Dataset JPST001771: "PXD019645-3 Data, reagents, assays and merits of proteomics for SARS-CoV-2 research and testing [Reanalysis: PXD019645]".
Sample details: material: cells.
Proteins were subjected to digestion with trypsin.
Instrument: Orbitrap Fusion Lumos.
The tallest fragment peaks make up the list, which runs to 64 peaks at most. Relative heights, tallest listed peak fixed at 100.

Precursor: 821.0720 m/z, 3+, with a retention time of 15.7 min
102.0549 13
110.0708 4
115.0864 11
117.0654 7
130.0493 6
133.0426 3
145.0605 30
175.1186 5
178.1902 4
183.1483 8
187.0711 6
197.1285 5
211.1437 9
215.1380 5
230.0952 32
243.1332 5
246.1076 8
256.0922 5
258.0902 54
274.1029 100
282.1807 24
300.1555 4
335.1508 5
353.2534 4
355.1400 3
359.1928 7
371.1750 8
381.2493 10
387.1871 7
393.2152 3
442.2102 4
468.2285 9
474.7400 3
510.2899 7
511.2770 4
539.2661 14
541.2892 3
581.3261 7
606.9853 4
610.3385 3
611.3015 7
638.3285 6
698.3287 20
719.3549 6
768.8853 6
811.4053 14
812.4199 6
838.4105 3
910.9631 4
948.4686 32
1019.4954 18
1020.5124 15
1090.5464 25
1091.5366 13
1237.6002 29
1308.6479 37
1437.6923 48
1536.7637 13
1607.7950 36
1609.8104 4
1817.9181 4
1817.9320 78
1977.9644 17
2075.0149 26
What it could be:
#1 SGEIPC(+57.02)PLAVEAFAAHLSYIC(+57.02)R	99%
Modifications: carbamidomethylation on C6 and carbamidomethylation on C21
Elemental formula: C109H169N29O32S2
Theoretical neutral mass: 2460.1930 Da
Precursor mass error: +0.5 ppm
Matched intensity: 88%
Neutral mass: 2460.194 Da
Fragment matches:
102.0549 13 immonium E
110.0708 4 immonium H
115.0864 11 ?
117.0654 7 a(2)
130.0493 6 ?
133.0426 3 immonium C(cam)
145.0605 30 b(2)
175.1186 5 y(1)
178.1902 4 ?
183.1483 8 int IP-CO
187.0711 6 int GE
197.1285 5 ?
211.1437 9 int IP
215.1380 5 int EI-CO
230.0952 32 int PC(+57.02)-CO
243.1332 5 int EI
246.1076 8 a(3)
256.0922 5 b(3)-H2O
258.0902 54 int PC(+57.02)
274.1029 100 b(3)
282.1807 24 int PLA
300.1555 4 int GEI
335.1508 5 y(2)
353.2534 4 ?
355.1400 3 int PC(+57.02)P
359.1928 7 a(4)
371.1750 8 int IPC(+57.02)
381.2493 10 int PLAV
387.1871 7 b(4)
393.2152 3 ?
442.2102 4 int C(+57.02)PLA
468.2285 9 int IPC(+57.02)P
474.7400 3 y(7)++
510.2899 7 int PLAVE
511.2770 4 ?
539.2661 14 int PC(+57.02)PLA
541.2892 3 ?
581.3261 7 int PLAVEA
606.9853 4 ?
610.3385 3 ?
611.3015 7 y(4)
638.3285 6 int PC(+57.02)PLAV
698.3287 20 y(5)
719.3549 6 y(12)++
768.8853 6 y(13)++
811.4053 14 y(6)
812.4199 6 ?
838.4105 3 ?
910.9631 4 ?
948.4686 32 y(7)
1019.4954 18 ?
1020.5124 15 ?
1090.5464 25 y(9)
1091.5366 13 ?
1237.6002 29 y(10)
1308.6479 37 y(11)
1437.6923 48 y(12)
1536.7637 13 y(13)
1607.7950 36 y(14)
1609.8104 4 ?
1817.9181 4 ?
1817.9320 78 y(16)
1977.9644 17 y(17)
2075.0149 26 y(18)